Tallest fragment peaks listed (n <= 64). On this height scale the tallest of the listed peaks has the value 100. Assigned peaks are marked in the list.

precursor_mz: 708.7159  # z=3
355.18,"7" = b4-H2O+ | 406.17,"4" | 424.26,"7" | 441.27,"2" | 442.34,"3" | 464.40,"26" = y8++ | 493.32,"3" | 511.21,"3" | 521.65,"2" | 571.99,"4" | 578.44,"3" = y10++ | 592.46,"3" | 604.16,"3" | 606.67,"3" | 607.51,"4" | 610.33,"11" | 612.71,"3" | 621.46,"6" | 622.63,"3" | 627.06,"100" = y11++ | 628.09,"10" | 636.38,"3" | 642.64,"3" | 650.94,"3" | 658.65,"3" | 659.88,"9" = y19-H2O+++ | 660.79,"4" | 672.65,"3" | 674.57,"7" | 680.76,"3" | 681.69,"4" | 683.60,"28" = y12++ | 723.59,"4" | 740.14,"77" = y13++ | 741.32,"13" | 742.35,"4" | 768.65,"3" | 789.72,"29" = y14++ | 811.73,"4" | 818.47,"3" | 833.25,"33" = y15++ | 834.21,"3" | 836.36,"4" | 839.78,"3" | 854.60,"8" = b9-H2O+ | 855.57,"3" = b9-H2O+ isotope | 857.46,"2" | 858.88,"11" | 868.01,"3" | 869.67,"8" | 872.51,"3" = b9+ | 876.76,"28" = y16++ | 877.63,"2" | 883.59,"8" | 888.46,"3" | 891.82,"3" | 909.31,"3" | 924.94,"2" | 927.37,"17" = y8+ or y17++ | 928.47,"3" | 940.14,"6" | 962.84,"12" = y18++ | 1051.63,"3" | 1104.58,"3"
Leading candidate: EAATSSVLLPLDPGDRVS(fo)LR
Probability correct: 0.80

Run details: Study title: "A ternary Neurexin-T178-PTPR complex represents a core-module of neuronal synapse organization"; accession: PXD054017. The study covers Mus musculus and Rattus norvegicus. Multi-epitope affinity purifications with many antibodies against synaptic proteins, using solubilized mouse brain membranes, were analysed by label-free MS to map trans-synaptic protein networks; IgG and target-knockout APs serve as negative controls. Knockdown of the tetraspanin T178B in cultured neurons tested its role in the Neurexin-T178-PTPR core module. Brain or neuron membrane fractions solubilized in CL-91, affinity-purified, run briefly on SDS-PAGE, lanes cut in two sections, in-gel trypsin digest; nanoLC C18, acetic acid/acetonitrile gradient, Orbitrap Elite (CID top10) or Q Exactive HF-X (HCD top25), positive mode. Digestion protease: trypsin. Fragmentation technique: CID. The fragment scans are low resolution (about ±0.5 m/z).